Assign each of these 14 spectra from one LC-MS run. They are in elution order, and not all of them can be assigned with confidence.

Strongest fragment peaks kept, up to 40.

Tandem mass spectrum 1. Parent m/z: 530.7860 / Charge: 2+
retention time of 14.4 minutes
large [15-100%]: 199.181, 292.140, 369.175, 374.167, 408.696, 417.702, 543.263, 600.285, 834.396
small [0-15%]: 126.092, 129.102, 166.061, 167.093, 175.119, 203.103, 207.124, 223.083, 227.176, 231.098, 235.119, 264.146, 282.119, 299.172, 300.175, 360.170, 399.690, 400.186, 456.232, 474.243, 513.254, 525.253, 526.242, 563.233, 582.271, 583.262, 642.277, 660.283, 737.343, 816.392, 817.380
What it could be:
1) LIPHSGSH(+57.02)R | 70%
2) LIPH(+57.02)SGSHR | 5%
3) something unlisted | 25%
These differ only in where the modification sits.
Marked peaks (best match):
175.12: y1
456.23: y3
513.25: y4
600.29: y5
737.34: y6
369.18: y6²⁺
834.40: y7
417.70: y7²⁺
474.24: y8²⁺
227.18: b2
582.27: y5-H2O
583.26: y5-NH3
360.17: y6-H2O²⁺
816.39: y7-H2O
408.70: y7-H2O²⁺
199.18: a2
207.12: internal PH-CO
235.12: internal PH
282.12: internal SH(+57.02)
660.28: internal PHSGSH(+57.02)

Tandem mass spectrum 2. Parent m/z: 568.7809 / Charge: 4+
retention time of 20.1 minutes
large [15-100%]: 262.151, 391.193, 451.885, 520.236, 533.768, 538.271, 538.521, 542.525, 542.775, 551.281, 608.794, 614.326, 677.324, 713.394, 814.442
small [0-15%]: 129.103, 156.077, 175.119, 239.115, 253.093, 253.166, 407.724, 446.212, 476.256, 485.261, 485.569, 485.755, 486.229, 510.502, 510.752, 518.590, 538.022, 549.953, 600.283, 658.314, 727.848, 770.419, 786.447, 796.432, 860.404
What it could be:
1) LRGTADVTHDLQEM(+57.02)KEESR | 30%
2) LRGTADVTHDLQEMK(+57.02)EESR | 25%
3) LRGTADVTHDLQE(+57.02)MKEESR | 15%
4) something unlisted | 30%
These differ only in where the modification sits.
Marked peaks (best match):
175.12: y1
262.15: y2
391.19: y3
520.24: y4
614.33: b6
713.39: b7
814.44: b8
407.72: b8²⁺
476.26: b9²⁺
533.77: b10²⁺
253.17: b2-NH3
796.43: b8-H2O
786.45: a8

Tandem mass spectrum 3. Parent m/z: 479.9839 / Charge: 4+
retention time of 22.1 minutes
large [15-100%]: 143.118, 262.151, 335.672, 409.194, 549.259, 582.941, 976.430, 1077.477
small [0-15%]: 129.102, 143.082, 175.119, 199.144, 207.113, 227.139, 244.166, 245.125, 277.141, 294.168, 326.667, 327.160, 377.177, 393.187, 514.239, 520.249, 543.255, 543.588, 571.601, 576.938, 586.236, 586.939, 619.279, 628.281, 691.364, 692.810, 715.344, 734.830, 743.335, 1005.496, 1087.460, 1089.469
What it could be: no peptide assigned

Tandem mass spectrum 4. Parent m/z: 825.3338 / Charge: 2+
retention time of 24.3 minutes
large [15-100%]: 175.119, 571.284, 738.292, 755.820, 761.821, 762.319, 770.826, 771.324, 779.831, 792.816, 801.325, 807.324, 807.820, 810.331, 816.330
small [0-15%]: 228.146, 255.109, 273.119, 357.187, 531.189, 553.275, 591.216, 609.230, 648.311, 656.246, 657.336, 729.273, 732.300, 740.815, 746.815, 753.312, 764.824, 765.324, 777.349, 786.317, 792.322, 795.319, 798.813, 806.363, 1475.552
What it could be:
1) RAEFSGEC(+57.02)SNLADR with a calcium ion in place of two protons (+37.947 Da) (unlocalised) | 40%
2) something unlisted | 60%
Marked peaks:
175.12: y1
228.15: b2
357.19: b3
648.31: b6
1475.55: b13
273.12: y2-NH3
571.28: y5-NH3
657.34: y6-H2O
729.27: b13-H2O²⁺
816.33: precursor-H2O²⁺

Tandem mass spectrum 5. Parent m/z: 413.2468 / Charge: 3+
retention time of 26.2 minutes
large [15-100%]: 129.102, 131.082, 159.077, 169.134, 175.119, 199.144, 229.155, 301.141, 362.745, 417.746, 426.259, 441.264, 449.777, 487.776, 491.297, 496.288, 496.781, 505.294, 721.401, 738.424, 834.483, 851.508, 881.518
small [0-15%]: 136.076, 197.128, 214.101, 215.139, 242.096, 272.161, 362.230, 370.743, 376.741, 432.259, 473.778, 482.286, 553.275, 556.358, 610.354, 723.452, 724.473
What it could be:
1) SALKRPVEQPL | 99%
Chemical formula: C55H96N16O16 | Intensity explained: 48% | Bond coverage: 6 of 10
Marked peaks:
229.16: y2
159.08: b2
272.16: b3
556.36: b5
376.74: b7²⁺
881.52: b8
441.26: b8²⁺
505.29: b9²⁺
432.26: b8-H2O²⁺
496.29: b9-H2O²⁺
496.78: b9-NH3²⁺
131.08: a2
169.13: internal PV-CO
197.13: internal PV

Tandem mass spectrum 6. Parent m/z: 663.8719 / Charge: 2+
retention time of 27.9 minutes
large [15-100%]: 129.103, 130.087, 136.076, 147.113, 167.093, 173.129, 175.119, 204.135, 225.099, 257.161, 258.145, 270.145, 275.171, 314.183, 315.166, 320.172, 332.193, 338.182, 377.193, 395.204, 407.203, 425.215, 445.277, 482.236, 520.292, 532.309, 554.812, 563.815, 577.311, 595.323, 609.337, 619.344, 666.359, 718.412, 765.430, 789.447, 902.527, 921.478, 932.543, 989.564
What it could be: no peptide assigned

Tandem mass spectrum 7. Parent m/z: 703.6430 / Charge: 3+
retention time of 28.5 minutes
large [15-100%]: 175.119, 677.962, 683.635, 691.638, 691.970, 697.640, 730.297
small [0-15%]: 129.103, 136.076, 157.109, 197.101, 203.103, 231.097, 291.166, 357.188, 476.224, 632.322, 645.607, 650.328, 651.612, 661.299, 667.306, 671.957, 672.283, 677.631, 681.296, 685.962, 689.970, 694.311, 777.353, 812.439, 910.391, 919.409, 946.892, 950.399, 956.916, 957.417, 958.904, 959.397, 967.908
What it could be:
1) RAEFSGEC(+57.02)SNLADRGFDR plus a sodium ion in place of a proton (+21.982 Da), site not determined | 40%
2) something unlisted | 60%
Marked peaks:
175.12: y1
651.61: y17³⁺
357.19: b3
777.35: b7
730.30: b13²⁺
910.39: b16²⁺
967.91: b17²⁺
157.11: y1-H2O
476.22: y4-H2O
632.32: y5-H2O
958.90: b17-H2O²⁺
959.40: b17-NH3²⁺
697.64: precursor-H2O³⁺

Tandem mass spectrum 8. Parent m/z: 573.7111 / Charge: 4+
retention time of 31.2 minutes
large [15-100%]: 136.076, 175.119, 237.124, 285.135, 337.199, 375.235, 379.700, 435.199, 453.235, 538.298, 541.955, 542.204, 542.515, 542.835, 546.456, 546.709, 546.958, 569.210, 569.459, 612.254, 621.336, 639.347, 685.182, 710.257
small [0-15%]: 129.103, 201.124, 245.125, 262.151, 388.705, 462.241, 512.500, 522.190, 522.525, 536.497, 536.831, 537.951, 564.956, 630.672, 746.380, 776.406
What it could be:
1) RYDC(+57.02)DC(+57.02)DC(+57.02)ADFHTYLSR with a calcium ion in place of two protons (+37.947 Da) (unlocalised) | 90%
Marked peaks:
175.12: y1
262.15: y2
375.24: y3
538.30: y4
639.35: y5
776.41: y6
388.71: y6²⁺
462.24: y7²⁺
435.20: b3
710.26: b5
685.18: b10²⁺
245.13: y2-NH3
621.34: y5-H2O
379.70: y6-H2O²⁺
453.24: y7-H2O²⁺
569.21: precursor-H2O⁴⁺
569.46: precursor-NH3⁴⁺
201.12: internal LS
285.14: internal FH
136.08: immonium Y

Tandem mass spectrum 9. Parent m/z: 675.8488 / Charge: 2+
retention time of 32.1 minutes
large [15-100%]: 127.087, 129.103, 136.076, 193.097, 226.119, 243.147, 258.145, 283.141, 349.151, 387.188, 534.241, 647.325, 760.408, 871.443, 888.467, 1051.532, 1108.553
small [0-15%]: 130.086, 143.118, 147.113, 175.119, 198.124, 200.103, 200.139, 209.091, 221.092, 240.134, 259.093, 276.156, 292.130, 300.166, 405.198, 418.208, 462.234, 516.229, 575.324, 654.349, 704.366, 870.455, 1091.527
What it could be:
1) AK(+43.01)GYQLLEEEK | 85%
2) (+43.01)-AKGYQLLEEEK | 5%
These differ only in where the modification sits.
Chemical formula: C59H95N15O21 | Intensity explained: 83% | Bond coverage: 9 of 10
Marked peaks (best match):
147.11: y1
276.16: y2
405.20: y3
534.24: y4
647.33: y5
760.41: y6
888.47: y7
1051.53: y8
1108.55: y9
243.15: b2
300.17: b3
704.37: b6
129.10: y1-H2O
130.09: y1-NH3
258.15: y2-H2O
387.19: y3-H2O
516.23: y4-H2O
870.46: y7-H2O
871.44: y7-NH3
1091.53: y9-NH3
226.12: b2-NH3
283.14: b3-NH3
193.10: internal GY-CO
221.09: internal GY
259.09: internal EE
292.13: internal YQ
349.15: internal GYQ
462.23: internal GYQL
136.08: immonium Y

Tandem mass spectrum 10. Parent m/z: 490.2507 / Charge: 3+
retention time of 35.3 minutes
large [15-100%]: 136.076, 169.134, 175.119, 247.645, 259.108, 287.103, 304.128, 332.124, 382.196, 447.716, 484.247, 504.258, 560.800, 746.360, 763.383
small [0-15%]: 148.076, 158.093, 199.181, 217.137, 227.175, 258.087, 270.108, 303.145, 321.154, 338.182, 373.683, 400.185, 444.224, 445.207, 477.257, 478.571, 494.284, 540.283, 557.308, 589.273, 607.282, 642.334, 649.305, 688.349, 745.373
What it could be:
1) (+57.02)-QYLLMPGDYRR | 60%
2) something unlisted | 40%
Marked peaks:
175.12: y1
494.28: y3
247.65: y3²⁺
763.38: y6
382.20: y6²⁺
447.72: y7²⁺
504.26: y8²⁺
560.80: y9²⁺
642.33: y10²⁺
477.26: y3-NH3
649.31: y5-NH3
745.37: y6-H2O
746.36: y6-NH3
373.68: y6-NH3²⁺
332.12: b2-NH3
444.22: b3-H2O
445.21: b3-NH3
557.31: b4-H2O
688.35: b5-H2O
158.09: a1
321.15: a2
484.25: precursor-H2O³⁺
199.18: internal LL-CO
227.18: internal LL
270.11: internal PGD
589.27: internal PGDYR
136.08: immonium Y

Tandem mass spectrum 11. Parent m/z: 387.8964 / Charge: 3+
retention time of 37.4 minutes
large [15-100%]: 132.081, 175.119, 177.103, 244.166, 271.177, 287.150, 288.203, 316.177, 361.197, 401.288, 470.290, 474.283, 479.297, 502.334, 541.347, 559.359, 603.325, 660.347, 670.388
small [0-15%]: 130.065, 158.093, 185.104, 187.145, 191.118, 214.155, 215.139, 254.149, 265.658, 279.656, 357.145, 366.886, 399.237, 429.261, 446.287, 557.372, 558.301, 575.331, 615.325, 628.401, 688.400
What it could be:
1) (+57.02)-FRLEGTLLR | 90%
Chemical formula: C52H88N16O14 | Intensity explained: 67% | Bond coverage: 8 of 8
Marked peaks:
175.12: y1
288.20: y2
401.29: y3
502.33: y4
559.36: y5
688.40: y6
479.30: y8²⁺
361.20: b2
474.28: b3
603.33: b4
660.35: b5
158.09: y1-NH3
271.18: y2-NH3
541.35: y5-H2O
670.39: y6-H2O
470.29: y8-H2O²⁺
177.10: a1
446.29: a3
575.33: a4
187.15: internal TL-CO
215.14: internal TL
399.24: internal RLE

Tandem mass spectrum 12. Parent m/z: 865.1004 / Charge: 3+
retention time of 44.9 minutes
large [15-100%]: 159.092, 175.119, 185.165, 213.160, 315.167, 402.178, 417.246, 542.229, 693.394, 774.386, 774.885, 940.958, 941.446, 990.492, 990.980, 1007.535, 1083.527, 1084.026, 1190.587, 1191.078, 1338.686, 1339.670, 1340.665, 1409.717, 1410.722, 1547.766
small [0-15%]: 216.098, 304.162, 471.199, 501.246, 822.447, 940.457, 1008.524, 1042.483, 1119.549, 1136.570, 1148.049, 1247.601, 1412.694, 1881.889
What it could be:
1) VLSGAWVGFEHAGFQGQQ(+0.98)YILER | 95%
Chemical formula: C120H173N31O34 | Intensity explained: 71% | Bond coverage: 13 of 22
Marked peaks:
175.12: y1
304.16: y2
417.25: y3
693.39: y5
822.45: y6
1339.67: y11
1410.72: y12
1547.77: y13
774.39: y13²⁺
940.96: y16²⁺
990.49: y17²⁺
1083.53: y18²⁺
1191.08: y21²⁺
1247.60: y22²⁺
213.16: b2
1136.57: b21-H2O²⁺
185.17: a2
216.10: internal SGA
402.18: internal SGAW
471.20: internal GFEH
159.09: immonium W
774.89: y13²⁺ iso1
1084.03: y18²⁺ iso1
1340.67: y11 iso1

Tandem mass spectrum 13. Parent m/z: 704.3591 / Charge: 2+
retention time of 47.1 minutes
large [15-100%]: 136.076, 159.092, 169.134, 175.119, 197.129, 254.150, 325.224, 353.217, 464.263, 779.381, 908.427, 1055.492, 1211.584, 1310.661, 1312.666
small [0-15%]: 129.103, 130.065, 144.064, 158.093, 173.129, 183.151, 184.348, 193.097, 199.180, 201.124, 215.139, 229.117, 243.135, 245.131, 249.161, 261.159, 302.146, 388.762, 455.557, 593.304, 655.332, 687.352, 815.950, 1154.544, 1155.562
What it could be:
1) PVGVFEWEAFAR | 99%
Chemical formula: C68H94N16O17 | Intensity explained: 79% | Bond coverage: 9 of 11
Marked peaks:
175.12: y1
464.26: y4
593.30: y5
779.38: y6
908.43: y7
1055.49: y8
1211.58: y10
1310.66: y11
197.13: b2
254.15: b3
353.22: b4
158.09: y1-NH3
169.13: a2
325.22: a4
159.09: immonium W

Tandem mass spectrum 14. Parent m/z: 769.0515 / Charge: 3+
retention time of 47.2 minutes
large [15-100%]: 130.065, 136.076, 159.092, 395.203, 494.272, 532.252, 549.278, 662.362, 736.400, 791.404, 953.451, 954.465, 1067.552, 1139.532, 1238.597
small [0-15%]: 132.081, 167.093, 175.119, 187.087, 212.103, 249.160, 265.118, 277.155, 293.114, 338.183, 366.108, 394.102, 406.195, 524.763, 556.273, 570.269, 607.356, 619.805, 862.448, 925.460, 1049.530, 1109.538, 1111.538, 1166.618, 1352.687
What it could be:
1) SLH(+57.02)VLEGC(+57.02)WVLYELPNYR | 45%
2) (+57.02)-SLHVLEGC(+57.02)WVLYELPNYR | 25%
3) something unlisted | 30%
These differ only in where the modification sits.
Marked peaks (best match):
175.12: y1
338.18: y2
549.28: y4
662.36: y5
791.40: y6
954.47: y7
1067.55: y8
1166.62: y9
1352.69: y10
395.20: b3
494.27: b4
607.36: b5
736.40: b6
953.45: b8
1139.53: b9
570.27: b9²⁺
1238.60: b10
619.81: b10²⁺
532.25: y4-NH3
925.46: a8
1111.54: a9
212.10: internal PN
249.16: internal LY-CO
265.12: internal YE-CO
277.16: internal LY
293.11: internal YE
406.20: internal LYE
136.08: immonium Y
159.09: immonium W

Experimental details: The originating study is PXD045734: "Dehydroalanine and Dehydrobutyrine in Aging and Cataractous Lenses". The sample was obtained from Homo sapiens. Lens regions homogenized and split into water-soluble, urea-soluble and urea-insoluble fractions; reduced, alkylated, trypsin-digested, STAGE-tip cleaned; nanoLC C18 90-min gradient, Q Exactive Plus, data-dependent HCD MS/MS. Sample details: material: lens fiber cells; extract: urea-insoluble fraction. Cleaved with trypsin. MS2 fragmentation method: HCD.